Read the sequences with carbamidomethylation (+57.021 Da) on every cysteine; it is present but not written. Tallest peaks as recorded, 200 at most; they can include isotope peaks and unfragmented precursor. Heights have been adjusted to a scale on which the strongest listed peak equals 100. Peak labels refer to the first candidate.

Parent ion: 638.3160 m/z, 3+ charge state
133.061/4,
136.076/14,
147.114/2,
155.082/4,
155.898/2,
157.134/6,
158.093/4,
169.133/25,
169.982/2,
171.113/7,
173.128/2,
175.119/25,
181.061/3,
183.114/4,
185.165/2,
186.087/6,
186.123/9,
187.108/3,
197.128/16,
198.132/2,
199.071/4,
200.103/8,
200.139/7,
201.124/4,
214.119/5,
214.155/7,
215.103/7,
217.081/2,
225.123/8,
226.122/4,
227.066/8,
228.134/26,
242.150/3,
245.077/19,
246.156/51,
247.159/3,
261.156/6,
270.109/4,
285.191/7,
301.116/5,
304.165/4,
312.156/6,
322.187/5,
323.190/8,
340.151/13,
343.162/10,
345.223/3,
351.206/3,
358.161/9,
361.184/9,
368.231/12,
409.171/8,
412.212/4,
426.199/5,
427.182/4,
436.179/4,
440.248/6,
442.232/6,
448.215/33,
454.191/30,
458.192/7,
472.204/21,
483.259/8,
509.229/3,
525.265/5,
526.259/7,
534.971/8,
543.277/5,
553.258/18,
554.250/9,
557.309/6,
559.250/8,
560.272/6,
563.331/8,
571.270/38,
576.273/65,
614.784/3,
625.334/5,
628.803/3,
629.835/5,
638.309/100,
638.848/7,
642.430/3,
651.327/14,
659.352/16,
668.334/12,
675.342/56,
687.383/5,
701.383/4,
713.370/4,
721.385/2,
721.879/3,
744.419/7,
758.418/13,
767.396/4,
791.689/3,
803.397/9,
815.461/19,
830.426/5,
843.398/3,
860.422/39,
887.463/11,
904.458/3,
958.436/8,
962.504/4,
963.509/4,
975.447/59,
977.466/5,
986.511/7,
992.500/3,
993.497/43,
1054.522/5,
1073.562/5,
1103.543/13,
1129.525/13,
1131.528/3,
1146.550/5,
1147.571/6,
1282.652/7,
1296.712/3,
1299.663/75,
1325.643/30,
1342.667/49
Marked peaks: 175.119 y1+, 246.156 y2+, 361.184 y3+, 448.215 y4+, 576.273 y5+, 675.342 y6+, 803.397 y7+, 860.422 y8+, 975.447 y9+, 1146.550 y10+, 1342.667 y12+, 245.077 b2+, 358.161 b3+, 472.204 b4+, 571.270 b5+, 767.396 b7+, 158.093 y1-NH3+, 559.250 y5-NH3+, 843.398 y8-NH3+, 1129.525 y10-NH3+, 1325.643 y12-NH3+, 227.066 b2-H2O+, 340.151 b3-H2O+, 454.191 b4-H2O+, 553.258 b5-H2O+, 554.250 b5-NH3+, 217.081 a2+, 543.277 a5+, 169.133 internal-VP-CO, 186.087 internal-GQ, 186.123 internal-NV-CO, 197.128 internal-VP, 200.139 internal-LN-CO, 214.119 internal-NV, 228.134 internal-LN, 301.116 internal-DGQ, 343.162 internal-DLN, 368.231 internal-PVK(+43.01), 442.232 internal-DLNV, 483.259 internal-PVK(+43.01)D, 668.334 internal-PVK(+43.01)DGQ, 198.132 internal-VP iso1, 247.159 y2+ iso1
Sequence: EDLNVPVK(+43.01)DGQVQSDAR 90%
Mods: carbamylation on K8
Chemical formula: C78H129N25O31
Calculated mass: 1911.9286 Da
Precursor mass error: -1.3 ppm
Backbone bonds with an ion: 14 of 16
Protein: Phosphoglycerate kinase (pgk, Q9I5Y4)
Protein positions: 20-36
Organism: Pseudomonas aeruginosa
Stretches of unproven order: E1-D2, P6-V7

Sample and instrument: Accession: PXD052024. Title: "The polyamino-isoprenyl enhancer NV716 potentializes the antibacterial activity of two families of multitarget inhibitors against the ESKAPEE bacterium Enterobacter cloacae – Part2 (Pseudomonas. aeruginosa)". Species sampled: Pseudomonas aeruginosa BWHPSA046. Experimental condition: strain: PAO1; material: total cell lysate; extract: streptavidin enrichment of desthiobiotin-clicked proteins. Proteins were digested with trypsin. The peptides were measured on Q Exactive Plus. Where isotope peaks gave a fragment's charge, it was converted to its singly charged m/z.